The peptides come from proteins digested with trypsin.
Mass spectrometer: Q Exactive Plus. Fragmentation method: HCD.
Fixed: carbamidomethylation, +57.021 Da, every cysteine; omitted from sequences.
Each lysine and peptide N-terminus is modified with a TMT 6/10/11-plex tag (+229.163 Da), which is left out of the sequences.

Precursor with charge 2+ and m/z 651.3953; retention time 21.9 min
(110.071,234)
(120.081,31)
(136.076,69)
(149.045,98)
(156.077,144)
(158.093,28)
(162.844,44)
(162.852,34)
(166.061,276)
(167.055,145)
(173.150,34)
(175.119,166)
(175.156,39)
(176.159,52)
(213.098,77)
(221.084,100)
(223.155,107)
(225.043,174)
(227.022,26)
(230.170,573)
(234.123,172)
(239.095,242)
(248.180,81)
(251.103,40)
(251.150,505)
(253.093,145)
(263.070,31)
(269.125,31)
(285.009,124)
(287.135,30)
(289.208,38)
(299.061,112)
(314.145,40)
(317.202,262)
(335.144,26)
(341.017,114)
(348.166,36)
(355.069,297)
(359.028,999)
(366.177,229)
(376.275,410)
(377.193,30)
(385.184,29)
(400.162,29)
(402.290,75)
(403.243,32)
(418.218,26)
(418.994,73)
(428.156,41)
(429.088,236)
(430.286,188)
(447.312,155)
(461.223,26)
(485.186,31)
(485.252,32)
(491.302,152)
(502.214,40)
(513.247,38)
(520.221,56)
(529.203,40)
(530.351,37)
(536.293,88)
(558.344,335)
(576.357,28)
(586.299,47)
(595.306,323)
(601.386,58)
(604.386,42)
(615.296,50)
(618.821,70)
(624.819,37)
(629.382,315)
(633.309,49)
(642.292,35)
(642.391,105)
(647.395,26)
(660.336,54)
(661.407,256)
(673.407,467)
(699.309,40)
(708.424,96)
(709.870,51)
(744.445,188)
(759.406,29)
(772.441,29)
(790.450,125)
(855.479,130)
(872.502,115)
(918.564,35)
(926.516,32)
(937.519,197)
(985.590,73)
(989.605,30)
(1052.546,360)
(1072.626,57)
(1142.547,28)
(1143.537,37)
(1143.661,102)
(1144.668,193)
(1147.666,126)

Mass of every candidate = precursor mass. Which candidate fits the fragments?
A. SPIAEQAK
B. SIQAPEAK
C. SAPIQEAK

B
Match counts for b and y ions: 6 for A, 13 for B and 7 for C.

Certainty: firm, 99%
Fragment assignments: y1 376.275, y2 447.312, y3 576.357, y4 673.407, y5 744.445, y6 872.502, y7 985.590, b1 317.202, b2 430.286, b3 558.344, b4 629.382, b6 855.479, b7 926.516, b5-H2O 708.424, a1 289.208, a2 402.290, a3 530.351, a4 601.386, parent-H2O 2+ 642.391, intact tag 230.170